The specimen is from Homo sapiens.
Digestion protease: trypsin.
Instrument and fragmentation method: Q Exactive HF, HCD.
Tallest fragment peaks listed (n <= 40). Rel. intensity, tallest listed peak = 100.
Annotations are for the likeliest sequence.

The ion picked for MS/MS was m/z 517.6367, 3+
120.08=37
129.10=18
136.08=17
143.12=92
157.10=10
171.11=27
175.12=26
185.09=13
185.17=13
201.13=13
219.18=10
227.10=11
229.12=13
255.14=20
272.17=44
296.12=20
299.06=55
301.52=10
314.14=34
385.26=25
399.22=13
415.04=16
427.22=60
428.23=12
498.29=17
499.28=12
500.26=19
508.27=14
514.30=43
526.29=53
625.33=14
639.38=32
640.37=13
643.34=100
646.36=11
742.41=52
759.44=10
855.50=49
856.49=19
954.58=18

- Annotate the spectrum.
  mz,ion
143.12,a2
157.10,int. PS-CO
171.11,b2
175.12,y1
185.09,int. PS
201.13,int. VE-CO
229.12,int. VE
255.14,y2-NH3
272.17,y2
296.12,int. PSE-H2O
314.14,int. PSE
385.26,y3
427.22,int. PSEL
514.30,y4
526.29,int. PSELV
625.33,y5-H2O
639.38,int. PSELVL
643.34,y5
742.41,y6
855.50,y7
954.58,y8

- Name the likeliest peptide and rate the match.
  {"AVPSELVLVEEIPR": "very high"}

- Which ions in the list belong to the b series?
  b2.

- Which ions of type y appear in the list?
  y1, y2, y3, y4, y5, y6, y7 and y8.

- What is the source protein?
  Malonate--CoA ligase ACSF3, mitochondrial (ACSF3, Q4G176), residues 545 to 558.

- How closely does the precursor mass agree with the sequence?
  The expected m/z is 517.6311, making the error +10.8 ppm.